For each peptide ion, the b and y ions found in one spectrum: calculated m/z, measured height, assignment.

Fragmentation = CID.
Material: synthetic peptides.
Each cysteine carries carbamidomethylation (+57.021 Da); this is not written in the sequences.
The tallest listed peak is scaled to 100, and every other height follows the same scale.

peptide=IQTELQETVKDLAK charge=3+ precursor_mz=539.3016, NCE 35
242.1499: 27 (b2)
331.2340: 7 (y3)
343.1976: 4 (b3)
387.7396: 4 (y7^2)
516.2902: 4 (y9^2)
572.8323: 7 (y10^2)
637.3535: 16 (y11^2)
643.3353: 4 (b11^2)
687.8774: 100 (y12^2)
735.3959: 13 (b13^2)
751.9067: 22 (y13^2)

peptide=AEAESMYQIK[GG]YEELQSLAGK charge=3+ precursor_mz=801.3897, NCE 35
272.1241: 10 (b3)
275.1714: 17 (y3)
358.7187: 2 (y7^2)
388.2554: 10 (y4)
401.1667: 16 (b4)
423.2400: 2 (y8^2)
475.2875: 31 (y5)
487.7613: 2 (y9^2)
488.1987: 5 (b5)
569.2930: 10 (y10^2)
603.3461: 36 (y6)
619.2392: 18 (b6)
633.2952: 15 (b10^2)
690.3619: 61 (y11^2)
714.8268: 13 (b11^2)
716.4301: 30 (y7)
746.9039: 35 (y12^2)
779.3481: 19 (b12^2)
782.3026: 19 (b7)
810.9332: 3 (y13^2)
843.8694: 5 (b13^2)
845.4727: 39 (y8)
892.4649: 87 (y14^2)
900.4114: 17 (b14^2)
910.3611: 13 (b8)
957.9851: 16 (y15^2)
964.4407: 22 (b15^2)
974.5153: 31 (y9)
1001.5012: 65 (y16^2)
1007.9568: 4 (b16^2)
1023.4452: 39 (b9)
1064.4988: 19 (b17^2)
1066.0225: 78 (y17^2)
1100.0173: 37 (b18^2)
1101.5410: 100 (y18^2)
1128.5281: 6 (b19^2)
1137.5786: 44 (y10)
1166.0623: 2 (y19^2)
1265.5830: 11 (b10)
1379.7166: 3 (y11)
1428.6464: 3 (b11)
1492.8005: 1 (y12)

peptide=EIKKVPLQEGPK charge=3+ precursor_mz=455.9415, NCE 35
147.1128: 4 (y1)
215.6185: 25 (y4^2)
243.1339: 14 (b2)
244.1656: 5 (y2)
279.6477: 1 (y5^2)
299.6998: 7 (b5^2)
301.1870: 18 (y3)
348.2262: 4 (b6^2)
371.2289: 50 (b3)
384.7162: 41 (y7^2)
404.7682: 11 (b7^2)
430.2296: 8 (y4)
434.2504: 11 (y8^2)
468.7975: 7 (b8^2)
498.2979: 24 (y9^2)
499.3239: 11 (b4)
533.3188: 11 (b9^2)
558.2882: 29 (y5)
562.3453: 100 (y10^2)
598.3923: 26 (b5)
610.3559: 19 (b11^2)
618.8873: 21 (y11^2)
671.3723: 9 (y6)
695.4450: 4 (b6)
768.4250: 39 (y7)
808.5291: 1 (b7)
867.4935: 11 (y8)
995.5884: 6 (y9)

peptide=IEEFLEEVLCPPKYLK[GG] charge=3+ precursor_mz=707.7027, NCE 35
243.1339: 20 (b2)
261.1557: 16 (y1)
333.2027: 1 (y4^2)
372.1765: 12 (b3)
374.2398: 9 (y2)
381.7291: 2 (y5^2)
430.2554: 39 (y6^2)
510.2708: 29 (y7^2)
519.2449: 11 (b4)
537.3031: 6 (y3)
566.8128: 7 (y8^2)
616.3470: 18 (y9^2)
632.3290: 18 (b5)
665.3981: 14 (y4)
680.8683: 26 (y10^2)
745.3896: 20 (y11^2)
761.3716: 10 (b6)
762.4509: 15 (y5)
792.9025: 7 (b13^2)
801.9316: 15 (y12^2)
859.5036: 78 (y6)
874.4342: 8 (b14^2)
875.4658: 35 (y13^2)
890.4142: 9 (b7)
930.9763: 19 (b15^2)
939.9871: 100 (y14^2)
989.4826: 21 (b8)
1004.5084: 43 (y15^2)
1019.5342: 20 (y7)
1102.5667: 14 (b9)
1132.6183: 5 (y8)
1231.6868: 2 (y9)
1262.5973: 9 (b10)

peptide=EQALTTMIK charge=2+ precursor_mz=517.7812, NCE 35
147.1128: 1 (y1)
258.1085: 3 (b2)
260.1969: 4 (y2)
329.1456: 1 (b3)
353.7120: 2 (y6^2)
389.2306: 2 (y7^2)
391.2374: 5 (y3)
442.2296: 2 (b4)
492.2850: 32 (y4)
593.3327: 100 (y5)
706.4167: 13 (y6)
777.4539: 17 (y7)
888.4495: 1 (b8)

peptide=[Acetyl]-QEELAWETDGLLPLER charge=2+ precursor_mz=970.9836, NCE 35
304.1616: 1 (y2)
429.1616: 2 (b3)
514.2984: 100 (y4)
542.2457: 5 (b4)
613.2828: 10 (b5)
627.3824: 41 (y5)
740.4665: 2 (y6)
797.4880: 9 (y7)
799.3621: 8 (b6)
885.9491: 2 (y15^2)
912.5149: 5 (y8)
928.4047: 9 (b7)
1013.5626: 6 (y9)
1029.4524: 4 (b8)
1142.6052: 7 (y10)
1144.4794: 3 (b9)
1201.5007: 7 (b10)
1314.5848: 41 (b11)
1328.6844: 4 (y11)
1399.7216: 2 (y12)
1427.6689: 84 (b12)
1637.8058: 1 (b14)
1766.8483: 1 (b15)

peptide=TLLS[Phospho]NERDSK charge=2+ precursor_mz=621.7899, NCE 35
215.1390: 28 (b2)
234.1448: 100 (y2)
317.6614: 2 (y5^2)
328.2231: 14 (b3)
349.1718: 10 (y3)
374.6828: 8 (y6^2)
447.7077: 8 (b7^2)
458.1820: 17 (y7^2)
495.2214: 9 (b4)
505.2729: 32 (y4)
514.7241: 32 (y8^2)
548.7372: 12 (b9^2)
571.2661: 11 (y9^2)
609.2643: 33 (b5)
634.3155: 12 (y5)
738.3069: 8 (b6)
748.3584: 29 (y6)
894.4081: 11 (b7)
915.3568: 20 (y7)
1009.4350: 87 (b8)
1028.4408: 11 (y8)
1096.4670: 17 (b9)